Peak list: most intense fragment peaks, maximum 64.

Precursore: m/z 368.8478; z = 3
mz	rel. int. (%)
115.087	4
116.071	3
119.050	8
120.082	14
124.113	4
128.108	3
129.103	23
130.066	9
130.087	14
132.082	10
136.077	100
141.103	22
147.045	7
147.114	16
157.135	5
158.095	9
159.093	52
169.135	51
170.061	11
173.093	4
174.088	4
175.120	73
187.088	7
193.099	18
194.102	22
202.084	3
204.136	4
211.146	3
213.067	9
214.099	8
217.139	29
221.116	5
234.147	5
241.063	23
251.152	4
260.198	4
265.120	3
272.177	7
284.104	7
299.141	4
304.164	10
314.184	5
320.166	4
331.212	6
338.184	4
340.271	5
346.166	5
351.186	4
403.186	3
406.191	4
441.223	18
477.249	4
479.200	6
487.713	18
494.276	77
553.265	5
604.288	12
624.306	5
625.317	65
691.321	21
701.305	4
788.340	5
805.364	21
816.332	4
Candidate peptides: {"LWNSYHER": "98%"}
Mods: none
Calculated monoisotopic mass: 1103.5148 Da
Mass error: +6.1 ppm
Bonds covered: 6 of 7
Neutral mass: 1103.522 Da
Annotated peaks: 136.08 Y immonium, 158.10 y1-NH3, 159.09 W immonium, 175.12 y1, 221.12 y3²⁺, 272.18 a2, 304.16 y2, 346.17 y5²⁺, 403.19 y6²⁺, 441.22 y3, 487.71 y7-NH3²⁺, 604.29 y4, 691.32 y5, 788.34 y6-NH3, 805.36 y6

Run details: The sample under study is from Bombyx mori. Sample conditions: material: whole animal; time: egg, freshly laid (white); stage: egg. The digestion used trypsin. Note that the data were acquired on Orbitrap Exploris 480 with HCD fragmentation.